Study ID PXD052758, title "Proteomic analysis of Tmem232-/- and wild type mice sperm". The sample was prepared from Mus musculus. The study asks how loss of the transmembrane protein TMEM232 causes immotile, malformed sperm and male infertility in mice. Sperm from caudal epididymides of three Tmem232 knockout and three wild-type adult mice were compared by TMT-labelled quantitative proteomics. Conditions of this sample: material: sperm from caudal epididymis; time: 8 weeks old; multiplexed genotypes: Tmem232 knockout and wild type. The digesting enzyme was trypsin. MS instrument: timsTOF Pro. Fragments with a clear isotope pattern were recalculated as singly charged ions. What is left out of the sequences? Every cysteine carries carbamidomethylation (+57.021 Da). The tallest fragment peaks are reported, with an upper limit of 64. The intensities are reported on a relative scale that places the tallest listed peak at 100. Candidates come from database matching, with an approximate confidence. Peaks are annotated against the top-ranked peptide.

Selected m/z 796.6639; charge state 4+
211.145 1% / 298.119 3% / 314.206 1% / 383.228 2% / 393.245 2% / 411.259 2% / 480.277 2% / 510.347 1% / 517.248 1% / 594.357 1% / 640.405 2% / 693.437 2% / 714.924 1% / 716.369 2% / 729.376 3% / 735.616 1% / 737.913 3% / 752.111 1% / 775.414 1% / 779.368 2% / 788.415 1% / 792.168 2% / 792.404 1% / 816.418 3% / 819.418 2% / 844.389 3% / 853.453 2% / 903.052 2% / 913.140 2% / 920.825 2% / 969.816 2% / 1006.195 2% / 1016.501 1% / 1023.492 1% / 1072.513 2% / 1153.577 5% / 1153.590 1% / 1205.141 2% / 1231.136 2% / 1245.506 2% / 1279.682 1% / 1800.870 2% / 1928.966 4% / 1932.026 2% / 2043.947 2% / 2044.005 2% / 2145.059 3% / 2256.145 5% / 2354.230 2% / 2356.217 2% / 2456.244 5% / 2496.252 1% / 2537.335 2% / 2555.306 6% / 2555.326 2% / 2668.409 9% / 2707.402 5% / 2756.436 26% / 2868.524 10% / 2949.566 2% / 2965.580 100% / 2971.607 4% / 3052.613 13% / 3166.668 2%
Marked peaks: 729.376 [y6], 816.418 [y7], 1153.590 [y10], 844.389 [y14++], 1800.870 [y15], 1928.966 [y16], 2044.005 [y17], 2256.145 [y19], 2456.244 [y21], 819.418 [y21+++], 2555.326 [y22], 2668.409 [y23], 2868.524 [y25], 2965.580 [y26], 3052.613 [y27], 2537.335 [y22-H2O], 298.119 [b3-H2O], 792.168 [prec-H2O++++], 792.404 [prec-NH3++++], 211.145 [PL internal], 314.206 [LSI internal], 411.259 [PLSI internal]
Proposed peptide: MSPLSIVTVLVDKIDMCKHSLSPEQDIK
Certainty: very high, 99%
Elemental formula: C138H235N35O44S3 | Calculated monoisotopic mass: 3182.6389 Da | Matched intensity: 61% | Cleavages seen: 14 of 27 | Protein's organism: Mus musculus | Residues the ladder does not order: L4-S5, T8-V9, L10-V11, D15-K18, H19-L21, P23-K28